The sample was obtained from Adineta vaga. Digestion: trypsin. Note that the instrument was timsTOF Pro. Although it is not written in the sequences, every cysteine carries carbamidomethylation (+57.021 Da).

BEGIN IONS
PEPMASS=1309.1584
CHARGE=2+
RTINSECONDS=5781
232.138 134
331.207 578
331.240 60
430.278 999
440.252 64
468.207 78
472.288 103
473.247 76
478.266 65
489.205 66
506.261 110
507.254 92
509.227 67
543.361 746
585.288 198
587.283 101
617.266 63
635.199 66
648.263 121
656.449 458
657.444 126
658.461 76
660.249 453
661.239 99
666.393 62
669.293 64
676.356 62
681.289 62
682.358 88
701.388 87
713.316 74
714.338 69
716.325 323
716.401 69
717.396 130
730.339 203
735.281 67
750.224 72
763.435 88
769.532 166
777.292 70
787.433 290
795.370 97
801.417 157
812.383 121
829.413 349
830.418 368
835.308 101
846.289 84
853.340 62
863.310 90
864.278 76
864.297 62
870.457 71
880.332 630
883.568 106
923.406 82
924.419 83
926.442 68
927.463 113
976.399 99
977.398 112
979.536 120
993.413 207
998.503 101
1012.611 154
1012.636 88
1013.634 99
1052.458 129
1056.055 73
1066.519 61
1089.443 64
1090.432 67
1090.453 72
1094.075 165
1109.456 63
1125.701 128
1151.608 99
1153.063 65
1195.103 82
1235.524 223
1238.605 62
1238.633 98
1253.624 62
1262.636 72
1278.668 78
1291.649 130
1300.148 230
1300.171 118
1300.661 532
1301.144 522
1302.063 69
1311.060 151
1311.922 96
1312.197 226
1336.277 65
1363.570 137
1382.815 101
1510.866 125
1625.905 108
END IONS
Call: LDSDNDGYLNQQEIENLLLVVGR (0.99)
Theoretical neutral mass: 2616.3031 Da
Precursor error: -0.3 ppm
Explained intensity: 47%
Cleavages seen: 18 of 22
Neutral mass: 2616.302 Da
Residues whose order the peaks leave open: L1-D2, N5-D6, G7-Y8, G22-R23
Explained peaks: 232.138 is y2, 331.207 is y3, 430.278 is y4, 543.361 is y5, 656.449 is y6, 660.249 is b6, 769.532 is y7, 863.310 is b8-NH3, 880.332 is b8, 883.568 is y8, 976.399 is b9-NH3, 977.398 is b9-NH3 iso1, 979.536 is y17 2+, 993.413 is b9, 1012.611 is y9, 1089.443 is b10-H2O, 1090.432 is b10-NH3, 1090.453 is b10-H2O iso1, 1094.075 is y19 2+, 1125.701 is y10, 1151.608 is y20 2+, 1195.103 is y21 2+, 1235.524 is b11, 1300.148 is p-H2O 2+, 1300.661 is p-NH3 2+, 1363.570 is b12, 1382.815 is y12, 1510.866 is y13